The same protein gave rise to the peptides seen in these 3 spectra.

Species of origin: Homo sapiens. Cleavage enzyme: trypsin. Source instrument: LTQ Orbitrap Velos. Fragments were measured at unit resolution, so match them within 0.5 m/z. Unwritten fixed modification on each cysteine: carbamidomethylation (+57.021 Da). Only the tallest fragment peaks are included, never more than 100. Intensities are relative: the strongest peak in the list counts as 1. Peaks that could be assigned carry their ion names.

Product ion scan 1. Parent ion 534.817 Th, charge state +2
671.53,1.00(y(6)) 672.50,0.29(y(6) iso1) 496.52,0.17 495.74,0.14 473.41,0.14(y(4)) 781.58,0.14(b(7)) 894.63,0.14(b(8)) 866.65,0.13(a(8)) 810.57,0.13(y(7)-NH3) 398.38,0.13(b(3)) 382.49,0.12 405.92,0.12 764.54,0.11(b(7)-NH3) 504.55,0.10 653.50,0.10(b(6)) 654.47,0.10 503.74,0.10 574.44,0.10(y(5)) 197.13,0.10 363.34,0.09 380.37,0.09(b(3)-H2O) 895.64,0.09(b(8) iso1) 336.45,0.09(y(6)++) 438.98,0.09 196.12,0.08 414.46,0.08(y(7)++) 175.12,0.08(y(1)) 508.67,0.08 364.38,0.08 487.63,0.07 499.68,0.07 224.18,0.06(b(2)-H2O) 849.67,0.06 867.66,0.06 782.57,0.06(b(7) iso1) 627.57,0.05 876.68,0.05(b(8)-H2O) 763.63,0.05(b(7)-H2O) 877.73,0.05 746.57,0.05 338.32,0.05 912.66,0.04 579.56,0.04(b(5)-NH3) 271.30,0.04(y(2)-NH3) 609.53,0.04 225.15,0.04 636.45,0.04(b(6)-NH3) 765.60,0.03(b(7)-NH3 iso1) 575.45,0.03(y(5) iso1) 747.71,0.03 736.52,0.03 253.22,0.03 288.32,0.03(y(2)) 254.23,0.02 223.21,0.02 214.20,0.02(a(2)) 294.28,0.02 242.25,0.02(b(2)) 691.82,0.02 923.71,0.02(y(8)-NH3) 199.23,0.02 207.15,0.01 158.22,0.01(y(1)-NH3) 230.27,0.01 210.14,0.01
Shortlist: {"QLRPTGQLR": "almost certain"}

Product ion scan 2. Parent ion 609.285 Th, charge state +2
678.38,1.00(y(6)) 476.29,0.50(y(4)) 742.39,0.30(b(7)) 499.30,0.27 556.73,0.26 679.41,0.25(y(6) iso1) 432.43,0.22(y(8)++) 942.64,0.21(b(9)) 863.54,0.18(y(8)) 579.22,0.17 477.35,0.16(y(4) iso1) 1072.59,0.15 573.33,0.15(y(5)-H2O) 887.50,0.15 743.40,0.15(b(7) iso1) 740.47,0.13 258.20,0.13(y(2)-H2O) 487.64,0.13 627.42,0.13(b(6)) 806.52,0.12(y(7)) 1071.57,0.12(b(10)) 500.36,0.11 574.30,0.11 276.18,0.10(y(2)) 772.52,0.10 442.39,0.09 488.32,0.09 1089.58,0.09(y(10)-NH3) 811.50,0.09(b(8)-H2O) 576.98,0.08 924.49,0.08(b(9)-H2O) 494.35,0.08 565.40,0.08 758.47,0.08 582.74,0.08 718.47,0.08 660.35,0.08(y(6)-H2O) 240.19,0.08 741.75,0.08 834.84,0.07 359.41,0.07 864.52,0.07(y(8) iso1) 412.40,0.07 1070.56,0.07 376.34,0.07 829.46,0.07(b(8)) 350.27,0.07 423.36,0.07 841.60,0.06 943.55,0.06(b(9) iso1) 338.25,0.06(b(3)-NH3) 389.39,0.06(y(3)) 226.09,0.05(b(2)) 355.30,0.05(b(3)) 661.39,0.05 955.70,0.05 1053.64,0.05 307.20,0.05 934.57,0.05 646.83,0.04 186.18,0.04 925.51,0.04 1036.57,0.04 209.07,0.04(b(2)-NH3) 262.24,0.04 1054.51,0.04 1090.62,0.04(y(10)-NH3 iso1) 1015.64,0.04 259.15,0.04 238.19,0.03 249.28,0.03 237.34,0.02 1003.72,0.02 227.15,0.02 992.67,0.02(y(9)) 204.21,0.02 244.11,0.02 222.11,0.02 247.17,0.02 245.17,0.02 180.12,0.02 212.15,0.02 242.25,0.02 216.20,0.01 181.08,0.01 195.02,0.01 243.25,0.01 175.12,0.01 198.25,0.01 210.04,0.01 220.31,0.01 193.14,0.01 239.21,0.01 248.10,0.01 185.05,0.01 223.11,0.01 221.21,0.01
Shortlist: {"(pyro)-QNEGKSDSLEK": "almost certain"}

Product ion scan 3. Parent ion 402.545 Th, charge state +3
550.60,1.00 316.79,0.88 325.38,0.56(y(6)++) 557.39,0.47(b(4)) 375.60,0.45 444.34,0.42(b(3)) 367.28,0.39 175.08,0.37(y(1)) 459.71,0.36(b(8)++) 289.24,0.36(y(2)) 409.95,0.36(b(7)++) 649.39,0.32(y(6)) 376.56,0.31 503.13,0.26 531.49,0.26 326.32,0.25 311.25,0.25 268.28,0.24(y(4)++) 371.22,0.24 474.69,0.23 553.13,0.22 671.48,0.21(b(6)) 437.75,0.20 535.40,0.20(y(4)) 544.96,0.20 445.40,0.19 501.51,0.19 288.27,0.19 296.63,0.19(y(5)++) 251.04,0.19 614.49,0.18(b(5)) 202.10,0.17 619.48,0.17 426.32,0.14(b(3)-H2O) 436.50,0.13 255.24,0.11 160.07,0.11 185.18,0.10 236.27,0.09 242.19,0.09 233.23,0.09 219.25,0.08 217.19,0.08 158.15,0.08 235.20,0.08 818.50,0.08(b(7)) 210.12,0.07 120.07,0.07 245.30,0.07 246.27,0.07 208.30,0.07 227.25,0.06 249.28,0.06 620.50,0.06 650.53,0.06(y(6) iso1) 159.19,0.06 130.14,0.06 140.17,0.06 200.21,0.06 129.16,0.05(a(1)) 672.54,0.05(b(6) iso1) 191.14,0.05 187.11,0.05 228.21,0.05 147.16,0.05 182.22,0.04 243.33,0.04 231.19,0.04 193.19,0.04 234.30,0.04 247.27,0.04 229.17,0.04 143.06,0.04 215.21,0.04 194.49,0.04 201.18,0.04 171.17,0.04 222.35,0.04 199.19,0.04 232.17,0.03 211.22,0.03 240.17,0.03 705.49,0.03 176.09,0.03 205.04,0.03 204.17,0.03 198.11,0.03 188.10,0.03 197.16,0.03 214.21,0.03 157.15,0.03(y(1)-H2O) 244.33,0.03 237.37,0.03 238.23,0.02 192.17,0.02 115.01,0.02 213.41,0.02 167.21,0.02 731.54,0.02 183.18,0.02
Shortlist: {"RWTLGGM(ox)VNR": "almost certain"}

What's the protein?
SH3 and PX domain-containing protein 2A (SH3PXD2A, Q5TCZ1).

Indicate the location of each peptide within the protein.
RWTLGGMVNR (254-263), QLRPTGQLR (781-789), QNEGKSDSLEK (918-928).

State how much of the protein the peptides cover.
Residue count: 30 covered of 1133 total (3%).